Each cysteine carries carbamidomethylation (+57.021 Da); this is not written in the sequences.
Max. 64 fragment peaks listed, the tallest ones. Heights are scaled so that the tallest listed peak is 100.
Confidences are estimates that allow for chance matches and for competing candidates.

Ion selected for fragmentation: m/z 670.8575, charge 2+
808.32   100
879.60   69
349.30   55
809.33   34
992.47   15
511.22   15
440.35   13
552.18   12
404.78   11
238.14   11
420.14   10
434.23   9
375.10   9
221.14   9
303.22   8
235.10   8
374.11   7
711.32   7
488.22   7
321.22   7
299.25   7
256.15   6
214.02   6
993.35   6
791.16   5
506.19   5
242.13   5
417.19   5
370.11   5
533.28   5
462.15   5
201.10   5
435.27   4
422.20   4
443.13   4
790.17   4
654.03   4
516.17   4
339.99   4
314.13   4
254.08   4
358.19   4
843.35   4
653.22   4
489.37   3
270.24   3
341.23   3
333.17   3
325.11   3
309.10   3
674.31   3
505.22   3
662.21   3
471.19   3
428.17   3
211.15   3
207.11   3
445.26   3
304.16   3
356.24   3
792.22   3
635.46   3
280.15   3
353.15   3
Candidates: {"YGQIAPSLHAQR": 0.99}
PTMs: none
Monoisotopic mass: 1339.6997 Da
Share of listed intensity explained: 65%
From protein: Polyketide synthase PksM (pksM, P40872)
Organism: Bacillus subtilis
Measured neutral mass: 1339.700 Da
Order not fixed by the main ion series: Y1-G2, S7-L8, Q11-R12
Interpreted peaks: 221.14: b2; 303.22: y2; 321.22: a3; 349.30: b3; 374.11: y3; 404.78: y7++; 434.23: a4; 440.35: y8++; 445.26: b4-NH3; 462.15: b4; 505.22: a5; 511.22: y4; 516.17: b5-NH3; 533.28: b5; 711.32: y6; 808.32: y7; 809.33: y7 isotope; 879.60: y8; 992.47: y9; 993.35: y9 isotope

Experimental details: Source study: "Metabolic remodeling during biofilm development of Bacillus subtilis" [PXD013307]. Source species: Bacillus subtilis subsp. subtilis NCIB 3610 = ATCC 6051 = DSM 10. The sample: strain: NCIB 3610; material: pellicle biofilm cells; time: 32 h. Enzymatic digestion was performed using trypsin. Peptides were fragmented with HCD. Fragments were measured at unit resolution, so match them within 0.5 m/z.